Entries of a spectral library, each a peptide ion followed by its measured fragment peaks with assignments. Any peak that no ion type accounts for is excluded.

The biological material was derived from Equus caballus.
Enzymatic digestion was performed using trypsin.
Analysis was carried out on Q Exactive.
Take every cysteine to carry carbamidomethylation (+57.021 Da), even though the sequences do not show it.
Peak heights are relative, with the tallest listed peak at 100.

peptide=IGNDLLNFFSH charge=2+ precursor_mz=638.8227
- 143.1181 / 11 a2
- 156.0769 / 100 y1
- 171.1130 / 18 b2
- 225.0984 / 26 y2-H2O
- 243.1084 / 69 y2
- 285.1559 / 7 b3
- 287.0986 / 34 int. GND
- 343.1607 / 13 int. NDL
- 372.1891 / 12 a4
- 375.2032 / 15 int. LNF
- 382.1729 / 11 b4-H2O
- 383.1553 / 16 b4-NH3
- 390.1773 / 27 y3
- 400.1834 / 19 b4
- 409.1874 / 10 int. NFF
- 537.2444 / 14 y4
- 651.2891 / 23 y5
- 764.3715 / 17 y6
- 877.4495 / 12 y7
Estimated confidence: high